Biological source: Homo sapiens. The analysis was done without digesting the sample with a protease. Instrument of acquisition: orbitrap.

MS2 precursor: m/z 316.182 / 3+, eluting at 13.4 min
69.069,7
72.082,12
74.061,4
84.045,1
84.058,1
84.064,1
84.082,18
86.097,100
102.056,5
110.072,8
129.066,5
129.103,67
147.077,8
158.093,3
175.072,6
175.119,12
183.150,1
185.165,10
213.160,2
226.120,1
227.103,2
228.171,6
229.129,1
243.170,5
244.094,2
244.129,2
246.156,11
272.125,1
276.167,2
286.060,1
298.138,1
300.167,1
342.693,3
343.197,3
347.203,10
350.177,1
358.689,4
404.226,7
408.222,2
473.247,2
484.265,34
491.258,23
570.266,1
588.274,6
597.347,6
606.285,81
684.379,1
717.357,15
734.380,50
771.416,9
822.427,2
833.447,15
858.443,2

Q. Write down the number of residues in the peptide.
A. Residue count: 9.

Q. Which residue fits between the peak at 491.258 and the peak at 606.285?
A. A residue mass of 115.027, that of aspartate (D), matches the observed gap of 115.027.

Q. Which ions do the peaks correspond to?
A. 175.119 (y1), 246.156 (y2), 404.226 (y4), 491.258 (y5), 606.285 (y6), 734.380 (y7), 833.447 (y8), 213.160 (b2), 158.093 (y1-NH3), 229.129 (y2-NH3), 300.167 (y3-NH3), 473.247 (y5-H2O), 588.274 (y6-H2O), 717.357 (y7-NH3), 358.689 (y7-H2O(2+)), 408.222 (y8-H2O(2+)), 185.165 (a2), 228.171 (VK internal), 244.129 (KD internal), 343.197 (VKD internal), 72.082 (immonium V), 84.082 (immonium K-NH3), 86.097 (immonium L/I)

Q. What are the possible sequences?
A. {"IVKDSSAAR": "99%"}
Probable co-eluting peptide: SSSSLHATR (3+, m/z 315.83): 175.072 (b2), 276.167 (y2), 347.203 (y3), 484.265 (y4), 597.347 (y5), 684.379 (y6), 771.416 (y7), 858.443 (y8)